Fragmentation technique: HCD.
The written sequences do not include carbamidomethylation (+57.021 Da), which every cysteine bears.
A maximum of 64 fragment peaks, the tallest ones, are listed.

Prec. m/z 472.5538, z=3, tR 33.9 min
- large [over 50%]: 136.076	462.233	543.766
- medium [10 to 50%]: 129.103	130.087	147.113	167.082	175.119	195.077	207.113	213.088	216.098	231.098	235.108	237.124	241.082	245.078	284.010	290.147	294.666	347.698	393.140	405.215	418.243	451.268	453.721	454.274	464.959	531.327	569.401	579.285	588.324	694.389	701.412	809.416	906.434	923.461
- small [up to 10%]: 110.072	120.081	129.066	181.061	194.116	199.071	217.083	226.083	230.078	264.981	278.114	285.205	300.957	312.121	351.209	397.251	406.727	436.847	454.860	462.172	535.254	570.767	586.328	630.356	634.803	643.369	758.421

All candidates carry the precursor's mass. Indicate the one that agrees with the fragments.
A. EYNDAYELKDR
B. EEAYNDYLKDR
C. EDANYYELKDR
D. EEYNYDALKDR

The answer is B, EEAYNDYLKDR. How many b and y ions does each candidate match? 4 for A, 12 for B, 5 for C and 5 for D.

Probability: 0.99
Matched peaks: 136.076 imm. Y, 175.119 y1, 207.113 int AY-28, 230.078 int ND, 231.098 a2, 235.108 int AY, 241.082 b2-18, 278.114 int YN, 290.147 y2, 312.121 b3-18, 347.698 y5^2+, 393.140 int YND, 405.215 y6^2+, 418.243 y3, 453.721 y7-17^2+, 462.233 y7^2+, 531.327 y4, 535.254 y8-17^2+, 543.766 y8^2+, 570.767 y9-17^2+, 579.285 y9^2+, 634.803 y10-18^2+, 694.389 y5, 809.416 y6, 906.434 y7-17, 923.461 y7